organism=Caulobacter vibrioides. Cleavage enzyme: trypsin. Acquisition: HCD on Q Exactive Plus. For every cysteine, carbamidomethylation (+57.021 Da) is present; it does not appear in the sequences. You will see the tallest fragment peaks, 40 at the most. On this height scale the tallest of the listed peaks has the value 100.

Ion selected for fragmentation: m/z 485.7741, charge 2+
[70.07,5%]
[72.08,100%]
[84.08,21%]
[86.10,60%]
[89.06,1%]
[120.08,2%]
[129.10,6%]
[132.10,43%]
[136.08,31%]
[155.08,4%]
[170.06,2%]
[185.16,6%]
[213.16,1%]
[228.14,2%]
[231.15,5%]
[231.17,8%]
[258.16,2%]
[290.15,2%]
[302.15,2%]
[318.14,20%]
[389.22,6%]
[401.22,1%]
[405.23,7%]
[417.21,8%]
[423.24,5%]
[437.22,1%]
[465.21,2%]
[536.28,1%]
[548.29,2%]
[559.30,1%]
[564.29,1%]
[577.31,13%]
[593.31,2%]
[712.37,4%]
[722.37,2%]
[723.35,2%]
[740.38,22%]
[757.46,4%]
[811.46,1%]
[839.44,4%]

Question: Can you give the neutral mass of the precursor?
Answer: The m/z less the proton mass (1.00728), all multiplied by 2, is 969.534 Da.

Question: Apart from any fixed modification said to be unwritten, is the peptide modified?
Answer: No, nothing to report.

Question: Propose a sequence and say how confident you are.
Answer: KFFPGYVL
ID confidence: 0.95

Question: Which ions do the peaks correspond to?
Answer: 70.07 imm(P); 72.08 imm(V); 84.08 imm(K-NH3); 86.10 imm(L/I); 120.08 imm(F); 132.10 y(1); 136.08 imm(Y); 155.08 int(PG); 213.16 y(2)-H2O; 231.17 y(2); 258.16 b(2)-H2O; 302.15 int(FPG); 318.14 int(PGY); 405.23 b(3)-H2O; 417.21 int(PGYV); 423.24 b(3); 465.21 int(FPGY); 559.30 b(5)-H2O; 577.31 b(5); 722.37 b(6)-H2O; 723.35 b(6)-NH3; 740.38 b(6); 839.44 b(7)

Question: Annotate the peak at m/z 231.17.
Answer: At m/z 231.17: y(2), corresponding to the last 2 residues (VL), charge 1+.